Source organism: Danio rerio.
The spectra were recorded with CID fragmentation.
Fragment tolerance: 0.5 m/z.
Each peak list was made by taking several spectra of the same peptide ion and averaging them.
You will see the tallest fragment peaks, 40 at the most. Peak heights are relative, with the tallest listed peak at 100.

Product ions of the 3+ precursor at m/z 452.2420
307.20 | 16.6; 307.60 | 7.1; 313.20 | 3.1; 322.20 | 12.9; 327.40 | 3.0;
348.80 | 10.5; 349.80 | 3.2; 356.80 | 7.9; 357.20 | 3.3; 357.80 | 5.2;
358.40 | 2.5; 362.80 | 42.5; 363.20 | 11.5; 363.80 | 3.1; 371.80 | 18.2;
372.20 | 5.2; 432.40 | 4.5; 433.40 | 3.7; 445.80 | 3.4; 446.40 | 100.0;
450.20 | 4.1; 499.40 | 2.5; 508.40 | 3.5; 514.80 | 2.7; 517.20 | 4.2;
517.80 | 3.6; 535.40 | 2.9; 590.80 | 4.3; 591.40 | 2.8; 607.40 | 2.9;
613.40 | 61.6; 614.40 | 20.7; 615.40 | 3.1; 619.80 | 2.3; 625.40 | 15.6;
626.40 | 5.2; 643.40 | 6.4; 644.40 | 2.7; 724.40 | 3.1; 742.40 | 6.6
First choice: VGGLTAGSVYQFR
Estimated probability: 0.99
Competing matches: n/a
Modifications: none | Molecular formula: C61H95N17O18 | Monoisotopic mass: 1353.7041 Da | Backbone bonds with an ion: 6 of 12 | Order not fixed by the main ion series: V1-L4, T5-A6, G7-S8, F12-R13
Identified fragments: 446.40: p-H2O^3, 613.40: y4, 362.80: b9-H2O^2, 614.40: y4 iso1, 371.80: b9^2, 307.20: y4^2, 625.40: b8-H2O, 322.20: y2, 742.40: b9, 643.40: b8, 626.40: b8-H2O iso1, 450.20: y3, 724.40: b9-H2O, 644.40: b8 iso1, 514.80: y9^2, 499.40: b6